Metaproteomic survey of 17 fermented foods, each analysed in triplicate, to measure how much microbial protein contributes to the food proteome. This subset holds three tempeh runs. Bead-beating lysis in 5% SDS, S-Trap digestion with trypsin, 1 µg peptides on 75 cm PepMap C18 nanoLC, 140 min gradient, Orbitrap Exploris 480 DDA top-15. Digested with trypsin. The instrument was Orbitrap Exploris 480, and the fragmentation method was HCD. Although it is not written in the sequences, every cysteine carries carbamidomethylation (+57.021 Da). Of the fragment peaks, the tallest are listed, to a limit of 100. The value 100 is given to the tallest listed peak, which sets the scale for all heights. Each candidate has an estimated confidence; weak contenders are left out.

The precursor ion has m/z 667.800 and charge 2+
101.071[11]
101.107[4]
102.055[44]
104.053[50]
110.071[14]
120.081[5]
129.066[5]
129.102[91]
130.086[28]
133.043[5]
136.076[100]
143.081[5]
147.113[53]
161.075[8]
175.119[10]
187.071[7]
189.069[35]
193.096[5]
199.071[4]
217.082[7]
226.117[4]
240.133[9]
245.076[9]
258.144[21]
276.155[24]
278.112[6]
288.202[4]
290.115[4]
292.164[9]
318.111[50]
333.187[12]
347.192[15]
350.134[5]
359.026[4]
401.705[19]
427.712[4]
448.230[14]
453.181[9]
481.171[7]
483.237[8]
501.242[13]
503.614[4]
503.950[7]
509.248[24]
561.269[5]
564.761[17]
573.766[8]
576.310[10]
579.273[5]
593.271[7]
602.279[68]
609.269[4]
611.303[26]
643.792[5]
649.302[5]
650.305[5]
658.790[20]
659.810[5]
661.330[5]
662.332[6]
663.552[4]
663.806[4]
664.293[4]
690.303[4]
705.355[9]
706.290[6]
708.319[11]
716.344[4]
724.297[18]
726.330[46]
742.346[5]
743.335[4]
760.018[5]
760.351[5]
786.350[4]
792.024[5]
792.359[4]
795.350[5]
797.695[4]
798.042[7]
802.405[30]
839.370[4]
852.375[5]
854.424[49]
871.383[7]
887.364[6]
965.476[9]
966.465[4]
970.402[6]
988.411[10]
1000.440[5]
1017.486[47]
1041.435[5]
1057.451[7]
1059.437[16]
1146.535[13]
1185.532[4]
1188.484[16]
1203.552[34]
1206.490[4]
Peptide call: MGEYKDYTAEK - very strong, 99%
Modifications: none
Theoretical neutral mass: 1333.5860 Da
Intensity explained: 73%
Bond coverage: 10 of 10
Peak labels: 136.08 (imm Y) | 129.10 (y1-H2O) | 602.28 (y10^2) | 147.11 (y1) | 318.11 (b3) | 104.05 (imm M) | 854.42 (y7) | 1017.49 (y8) | 726.33 (y6) | 102.06 (imm E) | 189.07 (b2) | 1203.55 (y10) | 130.09 (y1-NH3) | 611.30 (y5) | 509.25 (y8^2) | 276.16 (y2) | 258.14 (y2-H2O) | 658.79 (p-H2O^2) | 724.30 (b6) | 564.76 (y9-H2O^2) | 1188.48 (b10) | 1059.44 (b9) | 347.19 (y3) | 1146.54 (y9) | 708.32 (y6-H2O) | 988.41 (b8) | 292.16 (YK internal) | 453.18 (a4) | 573.77 (y9^2) | 161.08 (a2) | 593.27 (y10-H2O^2) | 187.07 (GE internal) | 481.17 (b4) | 970.40 (b8-H2O) | 706.29 (b6-H2O) | 887.36 (b7) | 1041.44 (b9-H2O) | 350.13 (GEY internal) | 1185.53 (y10-H2O) | 427.71 (y7^2) | 290.12 (a3) | 609.27 (b5) | 101.11 (imm K)